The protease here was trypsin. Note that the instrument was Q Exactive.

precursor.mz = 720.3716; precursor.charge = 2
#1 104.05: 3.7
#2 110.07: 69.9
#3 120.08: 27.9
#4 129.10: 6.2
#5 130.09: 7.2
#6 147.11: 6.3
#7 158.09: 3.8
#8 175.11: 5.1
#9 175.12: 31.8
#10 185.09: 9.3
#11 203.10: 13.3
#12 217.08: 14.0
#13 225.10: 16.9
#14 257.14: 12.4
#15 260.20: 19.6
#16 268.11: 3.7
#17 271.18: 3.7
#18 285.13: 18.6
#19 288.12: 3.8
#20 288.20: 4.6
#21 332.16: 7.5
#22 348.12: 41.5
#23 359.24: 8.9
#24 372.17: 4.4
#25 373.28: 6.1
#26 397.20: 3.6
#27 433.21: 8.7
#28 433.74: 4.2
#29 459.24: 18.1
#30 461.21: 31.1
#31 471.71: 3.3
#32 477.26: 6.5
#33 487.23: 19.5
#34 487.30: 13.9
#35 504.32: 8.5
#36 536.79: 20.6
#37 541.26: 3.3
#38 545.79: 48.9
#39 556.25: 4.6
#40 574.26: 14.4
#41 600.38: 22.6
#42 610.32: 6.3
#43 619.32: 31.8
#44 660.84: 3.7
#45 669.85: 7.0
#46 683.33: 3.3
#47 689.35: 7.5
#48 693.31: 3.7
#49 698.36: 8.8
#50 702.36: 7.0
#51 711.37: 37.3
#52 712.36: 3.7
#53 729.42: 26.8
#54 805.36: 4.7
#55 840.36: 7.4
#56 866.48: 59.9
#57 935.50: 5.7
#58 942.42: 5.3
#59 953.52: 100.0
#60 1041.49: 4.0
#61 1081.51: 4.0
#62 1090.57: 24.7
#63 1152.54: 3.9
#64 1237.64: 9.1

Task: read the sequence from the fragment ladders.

The precursor ion (m/z 720.3716, charge 2+) has a neutral mass of 1438.729 Da.

Starting from water plus a proton (19.018), the y series reads from the C-terminus:
y1 175.12: +156.10 = R
y2 288.20: +113.08 = L/I
y3 359.24: +71.04 = A
y4 487.30: +128.06 = Q
y5 600.38: +113.08 = L/I
y6 729.42: +129.04 = E
y7 866.48: +137.06 = H
y8 953.52: +87.04 = S
y9 1090.57: +137.05 = H
y10 1237.64: +147.07 = F
The whole peptide (MH+) lies 202.10 above the last y ion, matching a gap that may be A + M, or T + T (this step gives no order)

b series (read from the N-terminus; start 1.007, a proton):
b2 203.10: +202.09 = a gap that may be A + M, or T + T (this step gives no order)
b4 487.23: +284.13 = a gap that may be F + H (this step gives no order)
b5 574.26: +87.03 = S
b7 840.36: +266.10 = a gap that may be E + H (this step gives no order)
b9 1081.51: +241.15 = a gap that may be L/I + Q (this step gives no order)
b10 1152.54: +71.03 = A
Difference between MH+ less water and the last b ion: 269.19 = a gap that may be L/I + R (this step gives no order)

From these steps alone: (202.09 Da)FHSHELQALR. I and L are not distinguished.

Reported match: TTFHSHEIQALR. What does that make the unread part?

TT accounts for the 202.09 gap (calc. 202.095).
Total: 1438.732 Da calculated, 1438.729 Da from the precursor.

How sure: 99%
Assigned peaks:
y1: 175.12
y2: 288.20
y3: 359.24
y4: 487.30
y5: 600.38
y6: 729.42
y7: 866.48
y7++: 433.74
y8: 953.52
y8++: 477.26
y9: 1090.57
y9++: 545.79
y10: 1237.64
y10++: 619.32
y11++: 669.85
b2: 203.10
b4: 487.23
b5: 574.26
b7: 840.36
b9: 1081.51
b9++: 541.26
b10: 1152.54
y1-NH3: 158.09
y2-NH3: 271.18
y8-H2O: 935.50
y9-H2O++: 536.79
y10-H2O++: 610.32
y11-H2O++: 660.84
b2-H2O: 185.09
b3-H2O: 332.16
b5-H2O: 556.25
b6-H2O: 693.31
a2: 175.11
a4: 459.24
precursor-H2O++: 711.37
int. HS: 225.10
int. FH-CO: 257.14
int. FH: 285.13
int. FHS: 372.17
imm H: 110.07
imm F: 120.08
Another precursor seems to contribute: ATDIVHNC[Carbamidomethyl]GLGER/2 at m/z 721.35, with b3 288.12, y7 805.36, y8 942.42, y9 1041.49